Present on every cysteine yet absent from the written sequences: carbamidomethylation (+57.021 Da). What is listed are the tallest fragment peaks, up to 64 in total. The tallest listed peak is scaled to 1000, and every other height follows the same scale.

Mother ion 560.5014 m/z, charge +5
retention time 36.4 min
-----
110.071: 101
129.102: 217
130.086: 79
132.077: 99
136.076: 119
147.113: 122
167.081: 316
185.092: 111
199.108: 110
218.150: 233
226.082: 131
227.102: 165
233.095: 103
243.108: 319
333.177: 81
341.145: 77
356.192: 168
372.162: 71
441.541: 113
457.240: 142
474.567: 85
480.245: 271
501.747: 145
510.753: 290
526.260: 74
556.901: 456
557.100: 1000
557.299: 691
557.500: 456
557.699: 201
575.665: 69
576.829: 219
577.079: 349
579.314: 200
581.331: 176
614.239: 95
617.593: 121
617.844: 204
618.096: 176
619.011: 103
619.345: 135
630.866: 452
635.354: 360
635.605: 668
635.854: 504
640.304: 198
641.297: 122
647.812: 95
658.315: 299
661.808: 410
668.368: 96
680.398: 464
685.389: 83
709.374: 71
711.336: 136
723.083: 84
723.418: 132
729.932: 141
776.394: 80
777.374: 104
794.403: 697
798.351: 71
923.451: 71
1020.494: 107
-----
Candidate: EMAYHLAKMGAHVVVTARSKETLQK
Reliability: 90%
Mods: none
Bonds covered: 8 of 24
Source protein: 11-beta-hydroxysteroid dehydrogenase 1 (HSD11B1, P28845)
Position in protein: 49-73
Taxon: Homo sapiens
Measured neutral mass: 2797.471 Da
Matched peaks: 110.071 imm H, 129.102 y1-18, 130.086 y1-17, 136.076 imm Y, 147.113 y1, 233.095 a2, 556.901 precursor-18^5+, 557.100 precursor-17^5+, 557.299 precursor-17^5+ 13C, 557.500 precursor-17^5+ 13C2, 557.699 precursor-17^5+ 13C3, 581.331 y10^2+, 614.239 b5-18, 619.011 y17^3+, 619.345 y17^3+ 13C, 630.866 y11^2+, 661.808 b12-18^2+, 680.398 y12^2+, 685.389 y19^3+, 711.336 b13-18^2+, 723.083 y20^3+, 723.418 y20^3+ 13C, 729.932 y13^2+, 798.351 b7-18

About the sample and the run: Origin (species): Homo sapiens. Protein digestion was performed with trypsin. Fragmentation = HCD.